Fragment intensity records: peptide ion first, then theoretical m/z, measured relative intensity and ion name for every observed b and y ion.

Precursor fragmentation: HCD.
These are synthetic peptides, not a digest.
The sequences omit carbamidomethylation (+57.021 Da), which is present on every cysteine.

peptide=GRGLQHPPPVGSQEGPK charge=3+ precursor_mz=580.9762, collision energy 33
(147.113 1) y(1)
(214.130 1) b(2)
(244.166 4) y(2)
(301.187 10) y(3)
(325.180 26) b(6)^2
(373.706 13) b(7)^2
(384.235 1) b(4)
(422.233 5) b(8)^2
(430.230 2) y(4)
(449.735 16) y(9)^2
(498.261 75) y(10)^2
(512.294 24) b(5)
(520.293 2) b(10)^2
(546.788 54) y(11)^2
(645.320 3) y(6)
(649.353 100) b(6)
(656.349 2) b(13)^2
(702.342 13) y(7)
(720.871 1) b(14)^2
(746.406 2) b(7)
(749.381 2) b(15)^2
(764.399 1) y(15)^2
(801.410 7) y(8)
(898.463 44) y(9)
(995.516 37) y(10)
(1092.568 9) y(11)

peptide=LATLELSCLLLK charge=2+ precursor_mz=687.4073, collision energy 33
(147.113 31) y(1)
(185.128 59) b(2)
(260.197 48) y(2)
(286.176 53) b(3)
(373.281 26) y(3)
(399.260 5) b(4)
(486.365 11) y(4)
(528.303 11) b(5)
(544.823 2) y(9)^2
(641.387 3) b(6)
(646.396 19) y(5)
(733.428 67) y(6)
(846.512 72) y(7)
(888.450 2) b(8)
(975.554 100) y(8)
(1001.534 3) b(9)
(1088.638 35) y(9)
(1114.618 1) b(10)
(1189.686 34) y(10)
(1260.723 10) y(11)

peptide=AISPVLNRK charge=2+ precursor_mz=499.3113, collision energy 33
(147.113 3) y(1)
(185.128 51) b(2)
(272.160 14) b(3)
(303.214 2) y(2)
(315.208 7) y(5)^2
(363.735 100) y(6)^2
(407.251 81) y(7)^2
(417.257 17) y(3)
(463.793 2) y(8)^2
(530.341 59) y(4)
(629.409 39) y(5)
(726.462 78) y(6)
(813.494 73) y(7)

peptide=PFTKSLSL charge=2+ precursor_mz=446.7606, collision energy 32
(132.102 79) y(1)
(219.134 100) y(2)
(245.128 56) b(2)
(281.155 7) b(5)^2
(332.218 2) y(3)
(337.697 4) b(6)^2
(346.176 29) b(3)
(381.213 10) b(7)^2
(398.234 9) y(7)^2
(419.250 7) y(4)
(474.271 13) b(4)
(547.345 34) y(5)
(561.303 20) b(5)
(648.393 82) y(6)
(674.387 11) b(6)
(761.419 15) b(7)
(795.461 62) y(7)

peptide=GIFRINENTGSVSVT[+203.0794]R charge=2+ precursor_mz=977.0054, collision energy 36
(171.113 8) b(2)
(175.119 100) y(1)
(318.181 8) b(3)
(474.282 43) b(4)
(479.246 10) y(2)
(587.366 6) b(5)
(665.346 7) y(4)
(701.409 17) b(6)
(764.415 7) y(5)
(830.452 45) b(7)
(908.468 14) y(7)
(944.495 19) b(8)
(1009.516 17) y(8)
(1045.542 9) b(9)
(1102.564 15) b(10)
(1123.559 39) y(9)
(1189.596 21) b(11)
(1252.602 19) y(10)
(1288.664 10) b(12)
(1366.645 26) y(11)
(1375.696 8) b(13)
(1474.765 7) b(14)
(1479.729 31) y(12)
(1778.892 5) b(15)

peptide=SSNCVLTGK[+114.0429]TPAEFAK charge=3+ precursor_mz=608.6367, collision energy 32
(147.113 12) y(1)
(175.071 14) b(2)
(218.150 10) y(2)
(289.114 4) b(3)
(331.679 18) y(6)^2
(365.218 17) y(3)
(382.203 3) y(7)^2
(449.145 10) b(4)
(494.261 14) y(4)
(503.272 7) y(8)^2
(531.783 6) y(9)^2
(548.213 5) b(5)
(565.298 11) y(5)
(582.306 13) y(10)^2
(638.848 6) y(11)^2
(661.297 3) b(6)
(662.351 100) y(6)
(688.383 3) y(12)^2
(762.345 1) b(7)
(763.398 47) y(7)
(768.398 6) y(13)^2
(825.419 2) y(14)^2
(1005.536 5) y(8)
(1062.558 19) y(9)
(1163.605 17) y(10)
(1276.690 11) y(11)
(1375.758 3) y(12)

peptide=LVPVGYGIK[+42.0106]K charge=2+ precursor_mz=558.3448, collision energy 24
(213.160 6) b(2)
(452.269 100) y(8)^2
(707.409 9) y(6)
(806.477 2) y(7)
(903.530 17) y(8)

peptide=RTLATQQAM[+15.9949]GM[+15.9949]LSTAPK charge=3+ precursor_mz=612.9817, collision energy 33
(147.113 22) y(1)
(244.166 100) y(2)
(258.156 3) b(2)
(272.166 8) b(5)^2
(315.203 23) y(3)
(336.195 14) b(6)^2
(371.240 24) b(3)
(400.225 21) b(7)^2
(416.250 15) y(4)
(435.743 28) b(8)^2
(442.277 81) b(4)
(484.233 10) y(9)^2
(503.282 35) y(5)
(519.752 6) y(10)^2
(537.772 8) b(10)^2
(543.325 65) b(5)
(611.289 6) b(11)^2
(616.366 30) y(6)
(671.383 96) b(6)
(763.402 9) y(7)
(799.442 53) b(7)
(820.423 58) y(8)
(870.479 35) b(8)
(967.459 27) y(9)
(1017.515 8) b(9)
(1038.496 19) y(10)
(1074.536 3) b(10)
(1166.554 5) y(11)
(1221.571 3) b(11)

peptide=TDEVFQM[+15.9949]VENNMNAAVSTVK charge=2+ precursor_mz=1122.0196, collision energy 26
(147.113 5) y(1)
(217.082 5) b(2)
(346.124 28) b(3)
(347.229 19) y(3)
(434.261 100) y(4)
(445.193 37) b(4)
(533.329 32) y(5)
(592.261 22) b(5)
(604.366 30) y(6)
(675.404 16) y(7)
(720.320 20) b(6)
(789.446 26) y(8)
(826.393 36) y(15)^2
(867.355 29) b(7)
(899.927 44) y(16)^2
(920.487 27) y(9)
(966.424 30) b(8)
(1034.530 29) y(10)
(1095.466 11) b(9)
(1148.573 51) y(11)
(1277.615 84) y(12)
(1376.684 49) y(13)
(1523.719 36) y(14)
(1651.778 8) y(15)

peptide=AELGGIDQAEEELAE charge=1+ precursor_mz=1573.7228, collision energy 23
(428.214 1) b(5)
(541.298 4) b(6)
(656.325 4) b(7)
(784.384 20) b(8)
(790.346 3) y(7)
(855.421 33) b(9)
(918.405 12) y(8)
(984.463 36) b(10)
(1033.432 9) y(9)
(1113.506 47) b(11)
(1146.516 1) y(10)
(1203.538 4) y(11)
(1242.548 84) b(12)
(1260.559 11) y(12)
(1355.633 100) b(13)
(1373.643 10) y(13)
(1426.670 78) b(14)

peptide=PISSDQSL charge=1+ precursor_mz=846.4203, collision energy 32
(132.102 13) y(1)
(211.144 85) b(2)
(298.176 72) b(3)
(347.193 16) y(3)
(500.235 100) b(5)
(628.294 52) b(6)
(636.284 20) y(6)
(715.326 27) b(7)

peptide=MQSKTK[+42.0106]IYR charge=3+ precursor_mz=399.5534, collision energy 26
(175.119 16) y(1)
(260.106 9) b(2)
(311.190 1) y(4)^2
(338.182 22) y(2)
(361.713 3) y(5)^2
(425.761 25) y(6)^2
(451.266 25) y(3)
(469.277 100) y(7)^2
(533.306 25) y(8)^2
(621.372 25) y(4)
(722.420 72) y(5)
(850.515 8) y(6)
(937.547 5) y(7)

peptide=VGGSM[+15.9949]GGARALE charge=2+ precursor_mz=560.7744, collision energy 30
(148.060 23) y(1)
(157.097 21) b(2)
(214.119 15) b(3)
(261.145 13) y(2)
(301.151 10) b(4)
(332.182 3) y(3)
(337.185 3) y(7)^2
(410.703 27) y(8)^2
(430.706 33) b(10)^2
(448.186 7) b(5)
(454.219 18) y(9)^2
(482.729 15) y(10)^2
(487.248 20) b(11)^2
(488.283 11) y(4)
(505.208 1) b(6)
(511.240 28) y(11)^2
(559.320 11) y(5)
(616.341 22) y(6)
(633.266 2) b(8)
(673.363 100) y(7)
(789.367 4) b(9)
(820.398 24) y(8)
(860.404 8) b(10)
(907.430 7) y(9)
(964.452 13) y(10)
(973.488 4) b(11)
(1021.473 31) y(11)

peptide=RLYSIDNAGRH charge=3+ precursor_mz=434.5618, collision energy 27
(156.077 12) y(1)
(185.103 3) y(3)^2
(220.622 11) y(4)^2
(260.648 2) b(4)^2
(270.192 6) b(2)
(277.643 16) y(5)^2
(335.157 14) y(6)^2
(369.199 47) y(3)
(374.703 1) b(6)^2
(391.699 2) y(7)^2
(433.256 17) b(3)
(440.236 34) y(4)
(467.243 2) b(8)^2
(520.288 100) b(4)
(554.279 36) y(5)
(573.804 12) b(10)^2
(633.372 29) b(5)
(669.306 38) y(6)
(748.399 38) b(6)
(782.390 2) y(7)
(862.442 13) b(7)